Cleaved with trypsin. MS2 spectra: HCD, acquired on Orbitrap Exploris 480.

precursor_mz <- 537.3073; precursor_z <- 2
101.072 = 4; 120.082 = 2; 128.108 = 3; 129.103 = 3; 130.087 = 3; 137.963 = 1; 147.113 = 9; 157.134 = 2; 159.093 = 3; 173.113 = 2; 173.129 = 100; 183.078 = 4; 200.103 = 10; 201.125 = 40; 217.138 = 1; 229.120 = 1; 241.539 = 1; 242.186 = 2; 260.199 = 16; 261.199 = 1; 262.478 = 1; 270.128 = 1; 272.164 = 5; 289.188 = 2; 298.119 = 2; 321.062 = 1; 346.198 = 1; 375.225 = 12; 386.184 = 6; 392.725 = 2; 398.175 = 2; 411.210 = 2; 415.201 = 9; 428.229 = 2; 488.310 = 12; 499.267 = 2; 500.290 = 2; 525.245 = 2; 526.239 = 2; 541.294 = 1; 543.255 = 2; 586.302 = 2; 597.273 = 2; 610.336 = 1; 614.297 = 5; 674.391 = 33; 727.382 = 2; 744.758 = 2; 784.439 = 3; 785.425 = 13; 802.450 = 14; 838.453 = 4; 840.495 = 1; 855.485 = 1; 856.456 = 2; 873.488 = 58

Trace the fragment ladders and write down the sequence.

Precursor (2+) at m/z 537.3073: neutral mass 1072.600 Da.

y ladder, starting at 19.018 for water plus a proton, read from the C-terminus:
y1 147.113: +128.095 = K
y2 260.199: +113.086 = L/I
y3 375.225: +115.026 = D
y4 488.310: +113.085 = L/I
y5 674.391: +186.081 = W
y6 802.450: +128.059 = Q
y7 873.488: +71.038 = A
The last y ion falls 200.12 short of MH+, which corresponds to perhaps L/I + S, or T + V (order unknown)

b series | from N-terminus | start H+ (1.007):
b2 201.125: +200.118 = perhaps L/I + S, or T + V (order unknown)
b3 272.164: +71.039 = A
b5 586.302: +314.138 = perhaps Q + W (order unknown)

Sequence with mass gaps: [200.118]AQWLDLK. Read L as L or I.

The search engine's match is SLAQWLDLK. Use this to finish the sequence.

200.118 = SL (calculated 200.116)
The peptide's calculated mass is 1072.592 Da.

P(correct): 0.99
Fragment assignments:
  173.13 a2
  873.49 y7
  201.13 b2
  674.39 y5
  260.20 y2
  802.45 y6
  785.43 y6-NH3
  375.23 y3
  488.31 y4
  200.10 int. AQ
  415.20 int. WLD
  147.11 y1
  386.18 int. AQW
  272.16 b3
  101.07 imm(Q)
  129.10 y1-H2O
  159.09 imm(W)
  784.44 y6-H2O
  130.09 y1-NH3
  499.27 int. LAQW
  392.73 y6-H2O++
  586.30 b5
  428.23 int. QWL
  856.46 y7-NH3
  242.19 y2-H2O
  855.49 y7-H2O
  229.12 int. LD